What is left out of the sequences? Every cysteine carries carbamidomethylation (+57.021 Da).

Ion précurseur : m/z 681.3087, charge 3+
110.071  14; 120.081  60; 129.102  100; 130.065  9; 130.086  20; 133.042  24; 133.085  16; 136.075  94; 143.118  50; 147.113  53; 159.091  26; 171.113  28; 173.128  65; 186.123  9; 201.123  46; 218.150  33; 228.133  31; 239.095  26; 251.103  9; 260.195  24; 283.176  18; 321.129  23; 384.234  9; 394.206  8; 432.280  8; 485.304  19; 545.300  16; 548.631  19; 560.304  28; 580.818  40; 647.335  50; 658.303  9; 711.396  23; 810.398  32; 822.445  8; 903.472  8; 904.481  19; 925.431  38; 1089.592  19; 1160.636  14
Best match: GIGMWNANCLDYSGDAVAK
ID confidence: 90%
Next best: n/a
Elemental formula: C87H132N24O29S2 | Calculated mass: 2040.9033 Da | Error: +0.5 ppm | Bond coverage: 8 of 18 | Protein match: Di-N-acetylchitobiase (CTBS, Q01459) | Position in protein: 350-368 | Taxon: Homo sapiens | Neutral mass: 2040.904 Da
Explained peaks:
mz,ion
147.113,y1
218.150,y2
560.304,y6
647.335,y7
810.398,y8
925.431,y9
171.113,b2
228.133,b3
129.102,y1-H2O
130.086,y1-NH3
201.123,y2-NH3
143.118,a2
251.103,internal YS
133.042,Imm-C(cam)
136.075,Imm-Y
159.091,Imm-W

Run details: Sample species: Homo sapiens. Conditions of this sample: material: urine; clinical group: healthy; extract: protein fraction (ultrafiltration retentate, digested); fraction: fraction 6; method: LC-MS/MS, Q Exactive. Fragmentation method: HCD.